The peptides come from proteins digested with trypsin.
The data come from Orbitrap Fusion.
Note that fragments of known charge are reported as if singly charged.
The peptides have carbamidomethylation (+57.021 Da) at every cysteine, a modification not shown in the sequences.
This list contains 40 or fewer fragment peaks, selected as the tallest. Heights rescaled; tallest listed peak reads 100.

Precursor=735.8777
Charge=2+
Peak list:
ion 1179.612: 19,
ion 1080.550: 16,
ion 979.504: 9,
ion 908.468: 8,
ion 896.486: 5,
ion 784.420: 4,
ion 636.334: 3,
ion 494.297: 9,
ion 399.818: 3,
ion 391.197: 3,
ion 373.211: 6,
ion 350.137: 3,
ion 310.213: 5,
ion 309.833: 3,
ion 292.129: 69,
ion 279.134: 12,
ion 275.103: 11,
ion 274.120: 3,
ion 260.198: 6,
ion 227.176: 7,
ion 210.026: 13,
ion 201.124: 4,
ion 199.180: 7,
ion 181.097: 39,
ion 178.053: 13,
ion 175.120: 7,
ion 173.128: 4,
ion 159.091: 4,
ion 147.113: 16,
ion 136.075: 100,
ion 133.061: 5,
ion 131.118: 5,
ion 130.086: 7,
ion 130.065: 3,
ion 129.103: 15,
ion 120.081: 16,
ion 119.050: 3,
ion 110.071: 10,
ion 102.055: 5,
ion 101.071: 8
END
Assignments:
m/z 101.071: imm. Q
m/z 102.055: imm. E
m/z 129.103: y(1)-18
m/z 130.086: y(1)-17
m/z 136.075: imm. Y
m/z 147.113: y(1)
m/z 173.128: int(VT-28)
m/z 201.124: int(VT)
m/z 260.198: y(2)
m/z 274.120: b(2)-18
m/z 275.103: b(2)-17
m/z 292.129: b(2)
m/z 350.137: int(DAY)
m/z 391.197: b(3)
m/z 494.297: y(4)
m/z 908.468: y(8)
m/z 979.504: y(9)
m/z 1080.550: y(10)
m/z 1179.612: y(11)
Interpretation: YQVTAGELDAYLK (almost certain, 99%)
PTMs: none
Precursor error: +0.4 ppm
Intensity explained: 65%
Bonds covered: 7 of 12
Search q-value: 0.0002
Stretches of unproven order: Y1-Q2, G6-D9, A10-Y11